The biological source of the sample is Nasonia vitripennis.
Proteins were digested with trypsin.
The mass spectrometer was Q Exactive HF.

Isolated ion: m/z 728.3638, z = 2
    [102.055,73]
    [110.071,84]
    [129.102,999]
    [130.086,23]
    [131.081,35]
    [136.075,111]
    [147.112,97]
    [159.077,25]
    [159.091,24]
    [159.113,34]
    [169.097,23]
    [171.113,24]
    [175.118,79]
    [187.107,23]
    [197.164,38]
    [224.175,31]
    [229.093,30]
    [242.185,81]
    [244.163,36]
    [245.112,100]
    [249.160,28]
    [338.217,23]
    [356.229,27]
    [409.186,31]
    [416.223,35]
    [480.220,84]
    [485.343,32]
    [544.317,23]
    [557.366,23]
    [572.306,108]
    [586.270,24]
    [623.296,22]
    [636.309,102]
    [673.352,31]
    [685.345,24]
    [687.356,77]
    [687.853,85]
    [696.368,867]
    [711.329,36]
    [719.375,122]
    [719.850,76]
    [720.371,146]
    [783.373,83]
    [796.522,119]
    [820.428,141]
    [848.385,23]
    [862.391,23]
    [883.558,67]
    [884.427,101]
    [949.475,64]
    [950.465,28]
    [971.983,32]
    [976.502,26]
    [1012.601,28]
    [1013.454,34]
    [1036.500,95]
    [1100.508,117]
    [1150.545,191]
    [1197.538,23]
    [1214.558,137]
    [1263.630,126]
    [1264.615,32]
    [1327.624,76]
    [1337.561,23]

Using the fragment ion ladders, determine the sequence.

At charge 2+, a precursor m/z of 728.3638 gives a neutral mass of 1454.713 Da.

y ions, from the C-terminus, starting at water plus a proton (19.018):
y1 175.118: +156.100 = R
y3 409.186: +234.068 = a mass that would fit M(+15.99) + S
y4 480.220: +71.034 = A
y 636.309: +156.089 = a mass that would fit R, or G + V
y 783.373: +147.064 = F
y 884.427: +101.054 = T
y 1013.454: +129.027 = E
y 1327.624: +314.170 = a mass that would fit K + W
Step from the final y ion to the whole peptide (MH+): 128.10 = K

Reading the b ions from the N-terminus, with a proton (1.007) as the start:
b2 242.185: +241.178 = a mass that would fit K + L/I
b3 356.229: +114.044 = N
b5 572.306: +216.077 = a mass that would fit D + T, or E + S
b6 673.352: +101.046 = T
b7 820.428: +147.076 = F
b9 976.502: +156.074 = a mass that would fit G + V

Joining the ladders at b 242.185 and y 1327.624: 113.08 = L/I
Joining the ladders at b 356.229 and y 1013.454: 87.04 = S

So far the sequence reads KLNSETF[156.074]A[234.068]R, with masses in place of the unread parts. Any L could be I.

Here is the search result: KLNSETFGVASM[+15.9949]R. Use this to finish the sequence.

Gap 156.074 -> GV (156.090)
Gap 234.068 -> SM[+15.9949] (234.067)
Calculated mass 1454.719 Da; observed 1454.713 Da.

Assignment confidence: confident
Ions assigned:
175.118  y1
409.186  y3
480.220  y4
636.309  y6
783.373  y7
884.427  y8
1013.454  y9
1100.508  y10
1214.558  y11
1327.624  y12
242.185  b2
356.229  b3
572.306  b5
673.352  b6
820.428  b7
976.502  b9
416.223  y4-CH4SO
949.475  y9-CH4SO
1036.500  y10-CH4SO
1150.545  y11-CH4SO
1197.538  y11-NH3
1263.630  y12-CH4SO
224.175  b2-H2O
338.217  b3-H2O
696.368  parent-CH4SO^2
719.375  parent-H2O^2
719.850  parent-NH3^2
102.055  Imm-E